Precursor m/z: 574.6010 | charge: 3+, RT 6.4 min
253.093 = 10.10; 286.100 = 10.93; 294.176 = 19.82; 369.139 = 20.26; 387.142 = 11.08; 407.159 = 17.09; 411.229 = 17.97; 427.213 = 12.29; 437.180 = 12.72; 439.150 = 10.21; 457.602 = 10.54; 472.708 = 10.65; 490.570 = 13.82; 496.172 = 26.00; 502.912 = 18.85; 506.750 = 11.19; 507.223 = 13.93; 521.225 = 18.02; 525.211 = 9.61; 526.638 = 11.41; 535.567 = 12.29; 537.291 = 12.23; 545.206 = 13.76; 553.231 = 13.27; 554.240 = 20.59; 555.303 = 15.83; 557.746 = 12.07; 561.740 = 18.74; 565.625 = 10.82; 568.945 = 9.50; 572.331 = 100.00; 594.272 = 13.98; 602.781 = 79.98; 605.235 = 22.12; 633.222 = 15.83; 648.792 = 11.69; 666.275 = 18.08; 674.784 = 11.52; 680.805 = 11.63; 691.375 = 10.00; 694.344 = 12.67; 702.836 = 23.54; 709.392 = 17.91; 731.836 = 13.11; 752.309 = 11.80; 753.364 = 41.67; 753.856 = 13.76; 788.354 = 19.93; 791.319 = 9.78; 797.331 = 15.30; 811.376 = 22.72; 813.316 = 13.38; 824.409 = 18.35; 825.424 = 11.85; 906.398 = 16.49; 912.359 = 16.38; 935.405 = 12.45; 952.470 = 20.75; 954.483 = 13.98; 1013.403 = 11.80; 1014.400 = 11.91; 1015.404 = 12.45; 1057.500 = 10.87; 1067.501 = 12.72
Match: TDTSLHDQDHPTLNK, firm
PTMs: none
Formula: C71H112N22O28
Calculated mass: 1720.8016 Da
Measured neutral mass: 1720.781 Da
Annotated peaks: b4-H2O = 387.142 | internal HDQD = 496.172 | y5-NH3 = 555.303 | y5 = 572.331 | y10-NH3^2+ = 594.272 | y10^2+ = 602.781 | b12-NH3^2+ = 666.275 | b12^2+ = 674.784 | y6-H2O = 691.375 | y12^2+ = 702.836 | y6 = 709.392 | b7-H2O = 752.309 | y13^2+ = 753.364 | b14^2+ = 788.354 | y7 = 824.409 | y8 = 952.470 | b9 = 1013.403 | b9 isotope = 1014.400 | b9 2nd isotope = 1015.404 | y9 = 1067.501

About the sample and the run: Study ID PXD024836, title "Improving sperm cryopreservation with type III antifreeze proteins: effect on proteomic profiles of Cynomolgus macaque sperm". Sample conditions: organism: Macaca fascicularis; material: sperm. Protease: trypsin. Tandem mass spectra were obtained on timsTOF Pro.